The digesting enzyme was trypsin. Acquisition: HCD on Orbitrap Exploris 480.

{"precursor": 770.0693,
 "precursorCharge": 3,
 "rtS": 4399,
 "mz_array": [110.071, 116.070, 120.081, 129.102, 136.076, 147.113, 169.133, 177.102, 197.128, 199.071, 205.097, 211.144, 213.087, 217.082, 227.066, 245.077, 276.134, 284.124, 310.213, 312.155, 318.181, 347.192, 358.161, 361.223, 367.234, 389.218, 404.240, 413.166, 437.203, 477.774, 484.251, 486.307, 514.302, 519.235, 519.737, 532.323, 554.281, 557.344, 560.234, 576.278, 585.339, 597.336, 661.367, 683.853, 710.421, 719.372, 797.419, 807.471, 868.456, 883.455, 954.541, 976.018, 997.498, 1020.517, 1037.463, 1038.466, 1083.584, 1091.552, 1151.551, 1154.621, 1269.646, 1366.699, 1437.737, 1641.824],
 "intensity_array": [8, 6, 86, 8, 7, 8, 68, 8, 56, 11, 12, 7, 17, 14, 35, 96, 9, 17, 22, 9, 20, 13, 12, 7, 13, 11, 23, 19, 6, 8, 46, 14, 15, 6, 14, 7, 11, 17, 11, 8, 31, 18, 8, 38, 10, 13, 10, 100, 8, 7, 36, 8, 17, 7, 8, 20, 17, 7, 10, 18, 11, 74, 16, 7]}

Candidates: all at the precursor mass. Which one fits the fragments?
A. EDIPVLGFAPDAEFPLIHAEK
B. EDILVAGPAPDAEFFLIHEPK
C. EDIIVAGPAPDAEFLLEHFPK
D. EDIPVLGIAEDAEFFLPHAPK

A (EDIPVLGFAPDAEFPLIHAEK). Matches (b and y ions) = 21 for A, 4 for B, 4 for C and 7 for D.

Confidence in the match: 99%
Identified fragments: 807.47 is y7, 245.08 is b2, 120.08 is imm(F), 1366.70 is y12, 169.13 is int. PV-CO, 197.13 is int. PV, 484.25 is y4, 683.85 is y12(2+), 954.54 is y8, 227.07 is b2-H2O, 585.34 is int. PVLGFA, 404.24 is y7(2+), 310.21 is int. IPV, 318.18 is int. LGF, 413.17 is int. PDAE, 597.34 is y5, 1154.62 is y10, 284.12 is int. APD, 213.09 is int. PD, 1083.58 is y9, 1437.74 is y13, 514.30 is int. PVLGF, 217.08 is a2, 347.19 is y3, 367.23 is int. PVLG, 719.37 is y13(2+), 205.10 is int. GF, 358.16 is b3, 389.22 is int. LGFA, 560.23 is int. PDAEF, 554.28 is b5, 1269.65 is y11, 710.42 is y6, 276.13 is int. GFA, 110.07 is imm(H), 477.77 is y8(2+), 661.37 is int. PLIHAE, 177.10 is int. GF-CO, 976.02 is y18(2+), 129.10 is y1-H2O, 147.11 is y1, 532.32 is int. PLIHA, 1641.82 is y15, 211.14 is int. IP, 437.20 is b4-H2O